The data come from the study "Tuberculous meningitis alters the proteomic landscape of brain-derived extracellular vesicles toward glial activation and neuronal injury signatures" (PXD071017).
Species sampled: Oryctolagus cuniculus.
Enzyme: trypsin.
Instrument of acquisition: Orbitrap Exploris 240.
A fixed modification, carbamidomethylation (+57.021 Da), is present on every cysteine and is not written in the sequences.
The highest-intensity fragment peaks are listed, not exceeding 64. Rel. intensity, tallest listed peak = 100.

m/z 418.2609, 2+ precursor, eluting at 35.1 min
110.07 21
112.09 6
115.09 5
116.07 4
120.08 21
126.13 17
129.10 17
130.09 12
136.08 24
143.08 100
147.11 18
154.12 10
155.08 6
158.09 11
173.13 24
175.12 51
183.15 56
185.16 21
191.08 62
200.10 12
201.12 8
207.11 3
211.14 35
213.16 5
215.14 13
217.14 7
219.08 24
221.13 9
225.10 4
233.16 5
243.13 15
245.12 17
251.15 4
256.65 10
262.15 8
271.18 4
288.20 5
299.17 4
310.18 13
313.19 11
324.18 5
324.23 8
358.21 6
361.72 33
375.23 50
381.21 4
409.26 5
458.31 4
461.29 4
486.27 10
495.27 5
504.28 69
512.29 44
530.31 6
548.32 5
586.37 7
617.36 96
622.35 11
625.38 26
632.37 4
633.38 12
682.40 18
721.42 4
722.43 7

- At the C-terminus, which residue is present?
  Arginine, R.

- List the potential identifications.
  1. IPLHTVR | 0.99

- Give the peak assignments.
  175.12: y1
375.23: y3
512.29: y4
256.65: y4^2
625.38: y5
313.19: y5^2
722.43: y6
361.72: y6^2
211.14: b2
324.23: b3
461.29: b4
158.09: y1-NH3
358.21: y3-NH3
495.27: y4-NH3
183.15: a2
409.26: parent-H2O^2
548.32: internal PLHTV
110.07: imm(H)
112.09: imm(R-NH3)

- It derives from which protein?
  Double-strand break repair protein (MRE11, G1T8C2), residues 299 to 305 (shared; other genes: 1).